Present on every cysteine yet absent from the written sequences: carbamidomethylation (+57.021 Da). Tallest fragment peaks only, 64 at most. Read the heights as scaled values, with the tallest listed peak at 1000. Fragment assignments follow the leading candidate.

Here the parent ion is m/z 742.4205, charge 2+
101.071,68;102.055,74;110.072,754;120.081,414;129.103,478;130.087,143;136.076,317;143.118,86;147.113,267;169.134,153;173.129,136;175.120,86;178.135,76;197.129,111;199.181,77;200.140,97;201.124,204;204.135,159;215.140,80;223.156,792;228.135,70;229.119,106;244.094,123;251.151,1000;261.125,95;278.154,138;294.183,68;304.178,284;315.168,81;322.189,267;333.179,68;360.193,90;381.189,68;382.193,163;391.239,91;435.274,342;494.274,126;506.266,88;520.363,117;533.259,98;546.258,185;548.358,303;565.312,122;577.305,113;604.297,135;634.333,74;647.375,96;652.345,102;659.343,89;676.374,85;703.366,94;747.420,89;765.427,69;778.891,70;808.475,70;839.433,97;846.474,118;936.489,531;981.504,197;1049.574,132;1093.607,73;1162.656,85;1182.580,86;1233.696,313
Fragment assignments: 147.113 (y1 +K) | 278.154 (y2 +M) | 391.239 (y3 +L) | 506.266 (y4 +D) | 577.305 (y5 +A) | 676.374 (y6 +V) | 839.433 (y7 +Y) | 936.489 (y8 +P) | 1049.574 (y9 +L) | 1162.656 (y10 +L) | 1233.696 (y11 +A) | 251.151 (b2 +HL) | 322.189 (b3 +A) | 435.274 (b4 +L) | 548.358 (b5 +L) | 808.475 (b7 +PY) | 1093.607 (b10 +VAD) | 129.103 (y1-H2O) | 130.087 (y1-NH3) | 261.125 (y2-NH3) | 659.343 (y6-NH3) | 304.178 (b3-H2O) | 223.156 (a2) | 520.363 (a5) | 201.124 (int(DL-CO)) | 229.119 (int(DL)) | 360.193 (int(PYV)) | 546.258 (int(PYVAD)) | 110.072 (immonium H) | 136.076 (immonium Y)
ID: HLALLPYVADLMK, probability 99%
Mods: none; Monoisotopic mass: 1482.8269 Da; Precursor mass error: -0.3 ppm; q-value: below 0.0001; Measured neutral mass: 1482.826 Da; Order not shown by the fragments: H1-L2

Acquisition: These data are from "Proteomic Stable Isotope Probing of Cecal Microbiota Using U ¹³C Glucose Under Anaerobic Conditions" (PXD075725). Recorded for this sample: organism: mouse cecal microbiota; treatment: 100% U-13C glucose labelling; medium: deoxygenated M9 medium with 0.3 g/L sodium thioglycolate; setting: anaerobic incubation. The peptides come from proteins digested with trypsin. Note that the data were acquired on Orbitrap Fusion Lumos with HCD fragmentation.